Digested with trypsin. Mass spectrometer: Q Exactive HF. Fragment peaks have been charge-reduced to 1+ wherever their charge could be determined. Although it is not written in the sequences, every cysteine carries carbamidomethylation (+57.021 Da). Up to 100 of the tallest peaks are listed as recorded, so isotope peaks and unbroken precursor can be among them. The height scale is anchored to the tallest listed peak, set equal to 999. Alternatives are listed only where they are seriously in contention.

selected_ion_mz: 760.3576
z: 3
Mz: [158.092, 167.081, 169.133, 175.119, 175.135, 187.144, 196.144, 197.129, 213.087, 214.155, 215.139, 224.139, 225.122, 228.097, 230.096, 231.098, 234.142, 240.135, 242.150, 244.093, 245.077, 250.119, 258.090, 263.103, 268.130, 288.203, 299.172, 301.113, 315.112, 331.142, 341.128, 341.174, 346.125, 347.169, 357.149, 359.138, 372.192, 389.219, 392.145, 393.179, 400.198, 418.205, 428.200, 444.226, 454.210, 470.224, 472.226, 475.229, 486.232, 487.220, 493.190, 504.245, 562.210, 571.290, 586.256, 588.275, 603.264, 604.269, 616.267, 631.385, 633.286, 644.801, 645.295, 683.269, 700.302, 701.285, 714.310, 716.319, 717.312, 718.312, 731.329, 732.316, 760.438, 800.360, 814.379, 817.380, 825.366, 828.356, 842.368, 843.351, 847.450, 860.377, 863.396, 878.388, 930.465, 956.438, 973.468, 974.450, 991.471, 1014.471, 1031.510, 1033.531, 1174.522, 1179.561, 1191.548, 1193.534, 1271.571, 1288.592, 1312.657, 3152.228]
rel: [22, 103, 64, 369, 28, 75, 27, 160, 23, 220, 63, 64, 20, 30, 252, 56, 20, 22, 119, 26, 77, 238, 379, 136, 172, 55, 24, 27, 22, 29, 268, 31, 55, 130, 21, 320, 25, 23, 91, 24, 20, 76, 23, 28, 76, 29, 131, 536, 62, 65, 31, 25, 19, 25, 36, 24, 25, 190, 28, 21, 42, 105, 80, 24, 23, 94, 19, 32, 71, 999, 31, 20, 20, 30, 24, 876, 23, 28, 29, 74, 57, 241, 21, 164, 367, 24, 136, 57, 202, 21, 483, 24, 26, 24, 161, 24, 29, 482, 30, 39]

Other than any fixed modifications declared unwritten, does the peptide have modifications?
No, nothing to report.

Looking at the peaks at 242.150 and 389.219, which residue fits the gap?
Gap of 147.069 observed, consistent with residue mass 147.068 for phenylalanine (F).

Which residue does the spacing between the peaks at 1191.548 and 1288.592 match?
It works out to 97.044, which fits proline (P) (residue mass 97.053).

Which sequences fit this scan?
QIFDETSGLPCTLVNEGAGDR
Confidence: 99%
Alternatives: none close

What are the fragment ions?
175.119: y1
347.169: y3
418.205: y4
475.229: y5
604.269: y6
718.312: y7
817.380: y8
930.465: y9
1031.510: y10
1191.548: y11
1288.592: y12
644.801: y12 2+
242.150: b2
389.219: b3
504.245: b4
633.286: b5
878.388: b8
991.471: b9
158.092: y1-NH3
400.198: y4-H2O
586.256: y6-H2O
700.302: y7-H2O
701.285: y7-NH3
800.360: y8-NH3
1174.522: y11-NH3
1271.571: y12-NH3
224.139: b2-H2O
225.122: b2-NH3
372.192: b3-NH3
486.232: b4-H2O
487.220: b4-NH3
616.267: b5-NH3
716.319: b6-H2O
717.312: b6-NH3
860.377: b8-H2O
973.468: b9-H2O
974.450: b9-NH3
214.155: a2
187.144: internal-TL-CO
197.129: internal-TL-H2O
213.087: internal-ET-H2O
215.139: internal-TL
230.096: internal-PC-CO
231.098: internal-ET
244.093: internal-NE
245.077: internal-DE
258.090: internal-PC
263.103: internal-FD
301.113: internal-NEG
341.128: internal-PCT-H2O
346.125: internal-DET
359.138: internal-PCT
392.145: internal-FDE
472.226: internal-LPCT
493.190: internal-FDET
571.290: internal-PCTLV

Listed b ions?
b2, b3, b4, b5, b8 and b9.

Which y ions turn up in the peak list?
y1, y3, y4, y5, y6, y7, y8, y9, y10, y11 and y12.

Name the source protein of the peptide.
6-phosphogluconolactonase (BJF96_g4411, A0A2J8CYH1), residues 219 to 239.